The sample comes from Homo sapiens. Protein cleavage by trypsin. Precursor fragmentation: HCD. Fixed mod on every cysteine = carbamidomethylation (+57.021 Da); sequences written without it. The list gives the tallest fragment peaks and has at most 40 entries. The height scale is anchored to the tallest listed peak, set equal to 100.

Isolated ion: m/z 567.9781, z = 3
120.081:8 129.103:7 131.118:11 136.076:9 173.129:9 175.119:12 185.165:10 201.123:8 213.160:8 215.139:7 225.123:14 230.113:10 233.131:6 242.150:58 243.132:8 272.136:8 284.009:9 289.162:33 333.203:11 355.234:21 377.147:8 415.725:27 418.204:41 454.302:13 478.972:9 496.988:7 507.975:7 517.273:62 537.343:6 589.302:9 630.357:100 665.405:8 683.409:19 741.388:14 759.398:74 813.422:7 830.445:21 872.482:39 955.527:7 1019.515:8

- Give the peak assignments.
  175.12 → y1 +R
289.16 → y2 +N
418.20 → y3 +E
517.27 → y4 +V
630.36 → y5 +L
759.40 → y6 +E
872.48 → y7 +L
1019.52 → y8 +M[Oxidation]
242.15 → b2 +IQ
355.23 → b3 +I
454.30 → b4 +V
683.41 → b6 +TQ
830.45 → b7 +M[Oxidation]
272.14 → y2-NH3
741.39 → y6-H2O
225.12 → b2-NH3
537.34 → b5-H2O
813.42 → b7-NH3
173.13 → internal VT-CO
185.17 → internal IV-CO
201.12 → internal VT
213.16 → internal IV
215.14 → internal LE-CO
230.11 → internal TQ
243.13 → internal LE
377.15 → internal TQM[Oxidation]

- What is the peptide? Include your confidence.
  IQIVTQM[Oxidation]LELVENR 99%

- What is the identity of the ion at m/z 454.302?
  For m/z 454.302, the assignment is b4: the first 4 residues (IQIV), charge 1+.

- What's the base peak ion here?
  m/z 630.357, ion y5, the last 5 residues (LVENR), charge 1+.

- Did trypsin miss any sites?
  No site was missed.